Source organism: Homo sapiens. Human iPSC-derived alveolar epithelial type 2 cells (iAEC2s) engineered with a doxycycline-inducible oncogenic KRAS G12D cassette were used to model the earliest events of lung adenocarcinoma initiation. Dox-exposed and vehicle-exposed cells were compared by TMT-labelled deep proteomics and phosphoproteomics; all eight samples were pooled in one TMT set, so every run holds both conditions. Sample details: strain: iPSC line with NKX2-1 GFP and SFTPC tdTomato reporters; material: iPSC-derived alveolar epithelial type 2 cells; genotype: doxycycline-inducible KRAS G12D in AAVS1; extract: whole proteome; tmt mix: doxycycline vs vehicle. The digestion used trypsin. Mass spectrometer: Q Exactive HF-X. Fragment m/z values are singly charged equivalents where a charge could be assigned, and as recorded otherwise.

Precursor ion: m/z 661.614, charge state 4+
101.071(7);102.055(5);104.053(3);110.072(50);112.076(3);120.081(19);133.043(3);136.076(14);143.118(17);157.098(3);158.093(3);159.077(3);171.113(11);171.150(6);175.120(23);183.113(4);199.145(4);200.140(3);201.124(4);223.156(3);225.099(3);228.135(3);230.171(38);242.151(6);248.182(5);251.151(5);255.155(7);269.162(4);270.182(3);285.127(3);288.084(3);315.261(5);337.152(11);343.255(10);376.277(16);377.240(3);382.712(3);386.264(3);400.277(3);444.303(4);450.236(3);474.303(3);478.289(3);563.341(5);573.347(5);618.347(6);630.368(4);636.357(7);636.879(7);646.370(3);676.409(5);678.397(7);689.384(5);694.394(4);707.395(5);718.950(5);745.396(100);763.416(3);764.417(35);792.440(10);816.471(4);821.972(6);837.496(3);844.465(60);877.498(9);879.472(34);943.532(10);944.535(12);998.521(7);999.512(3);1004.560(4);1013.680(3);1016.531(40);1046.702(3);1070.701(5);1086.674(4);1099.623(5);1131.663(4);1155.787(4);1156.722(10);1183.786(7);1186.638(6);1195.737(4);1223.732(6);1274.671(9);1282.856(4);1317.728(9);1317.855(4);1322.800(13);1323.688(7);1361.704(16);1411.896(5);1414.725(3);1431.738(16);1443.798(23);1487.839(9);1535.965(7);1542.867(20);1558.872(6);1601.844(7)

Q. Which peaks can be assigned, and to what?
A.
m/z 175.120: y1 +R
m/z 474.303: y4 +SLV
m/z 678.397: y6 +GF
m/z 792.440: y7 +N
m/z 879.472: y8 +S
m/z 1016.531: y9 +H
m/z 1186.638: y11 +GL
m/z 1431.738: y14 +ASS
m/z 1601.844: y16 +GI
m/z 343.255: b1 +[+229.1629]-I
m/z 444.303: b2 +T
m/z 573.347: b3 +E
m/z 630.368: b4 +G
m/z 745.396: b5 +D
m/z 844.465: b6 +V
m/z 943.532: b7 +V
m/z 1099.623: b9 +VG
m/z 158.093: y1-NH3
m/z 998.521: y9-H2O
m/z 999.512: y9-NH3
m/z 1414.725: y14-NH3
m/z 315.261: a1
m/z 816.471: a6
m/z 143.118: internal GI-CO
m/z 157.098: internal VG
m/z 159.077: internal AS
m/z 171.113: internal GI
m/z 171.150: internal VV-CO
m/z 183.113: internal SL-H2O
m/z 199.145: internal VV
m/z 201.124: internal SL
m/z 223.156: internal LH-CO
m/z 225.099: internal HS
m/z 242.151: internal GIA
m/z 251.151: internal LH
m/z 270.182: internal VGI
m/z 102.055: imm E
m/z 110.072: imm H
m/z 120.081: imm F
m/z 230.171: cleaved tag

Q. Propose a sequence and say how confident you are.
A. [+229.1629]-ITEGDVVVGIASSGLHSNGFSLVR
How sure: very strong
Other contenders: -

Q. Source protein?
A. Trifunctional purine biosynthetic protein adenosine-3 (GART, P22102), residues 605 to 628.

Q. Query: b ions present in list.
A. b1, b2, b3, b4, b5, b6, b7 and b9.